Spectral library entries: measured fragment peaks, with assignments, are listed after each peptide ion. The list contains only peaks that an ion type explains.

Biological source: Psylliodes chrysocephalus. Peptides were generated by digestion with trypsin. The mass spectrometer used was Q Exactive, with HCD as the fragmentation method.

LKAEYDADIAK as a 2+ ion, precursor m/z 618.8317
86.10 25 imm. L/I
129.10 100 y1-H2O
130.09 5 y1-NH3
136.08 2 imm. Y
147.11 14 y1
200.14 2 y2-H2O
218.15 6 y2
225.16 1 b2-NH3
242.19 17 b2
313.22 4 b3
331.23 6 y3
517.29 6 y5
562.29 19 y10²⁺
609.82 1 precursor-H2O²⁺
610.32 2 precursor-NH3²⁺
632.32 4 y6
795.38 8 y7
906.42 4 b8
924.43 6 y8
995.47 32 y9
Probability correct: 0.90

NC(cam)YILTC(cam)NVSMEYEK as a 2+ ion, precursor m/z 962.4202
136.08 23 imm. Y
147.11 4 y1
247.09 10 a2
258.05 5 b2-NH3
258.14 4 y2-H2O
275.08 83 b2
276.15 5 y2
293.11 2 EY internal
296.11 3 C(cam)Y-CO internal
324.10 5 C(cam)Y internal
410.15 5 a3
421.12 9 b3-NH3
437.18 6 C(cam)YI internal
438.14 100 b3
439.22 11 y3
475.20 2 TC(cam)NV internal
523.23 5 a4
534.20 5 b4-NH3
550.25 3 y4-H2O
551.23 25 b4
568.26 9 y4
664.31 4 b5
699.30 8 y5
786.33 23 y6
885.41 7 y7
999.45 10 y8
1159.47 21 y9
1260.52 48 y10
1355.59 5 y11-H2O
1373.61 49 y11
1486.69 22 y12
1649.75 11 y13
Probability correct: 0.99

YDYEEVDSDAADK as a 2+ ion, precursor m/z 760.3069
129.10 7 y1-H2O
130.09 6 y1-NH3
136.08 100 imm. Y
147.11 10 y1
201.12 3 EV-CO internal
229.12 2 EV internal
251.10 29 a2
259.09 3 EE internal
262.14 10 y2
265.12 11 YE-CO internal
279.10 49 b2
293.11 26 YE internal
333.18 7 y3
344.14 10 EVD internal
386.20 4 y4-H2O
389.13 2 DSDA internal
404.21 14 y4
408.14 6 DYE internal
422.15 12 YEE internal
442.16 16 b3
519.25 3 y5
537.18 4 DYEE internal
543.21 3 a4
571.20 8 b4
606.27 21 y6
612.26 2 y11-H2O²⁺
621.26 2 y11²⁺
700.25 2 b5
721.30 39 y7
820.37 35 y8
931.40 7 y9-H2O
949.41 47 y9
1060.44 7 y10-H2O
1078.45 24 y10
1241.51 23 y11
1356.53 11 y12
Probability correct: 0.99

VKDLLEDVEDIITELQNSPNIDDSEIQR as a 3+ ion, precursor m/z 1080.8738
231.10 9 TE internal
242.15 9 LQ internal
303.18 14 y2
325.19 6 b3-H2O
343.20 3 b3
344.18 5 ITE internal
358.16 5 LED internal
416.26 10 y3
471.25 3 DLLE internal
472.24 3 TELQ internal
545.31 3 y4
569.36 10 b5
593.79 38 y10²⁺
632.34 16 y5
637.30 11 y11²⁺
698.42 9 b6
733.40 7 b13-H2O²⁺
742.40 6 b13²⁺
747.36 19 y6
749.35 5 y13-H2O²⁺
797.91 5 b14-H2O²⁺
806.92 7 b14²⁺
813.44 10 b7
862.39 36 y7
912.50 12 b8
975.47 15 y8
1028.04 6 b18²⁺
1041.55 12 b9
1089.53 8 y9
1156.58 18 b10
1186.57 100 y10
1269.66 25 b11
1273.60 36 y11
1370.63 12 y12-NH3
1382.74 20 b12
1387.65 42 y12
1483.80 6 b13
1498.67 13 y13-NH3
1515.71 13 y13
1628.80 5 y14
1725.92 8 b15
Probability correct: 0.99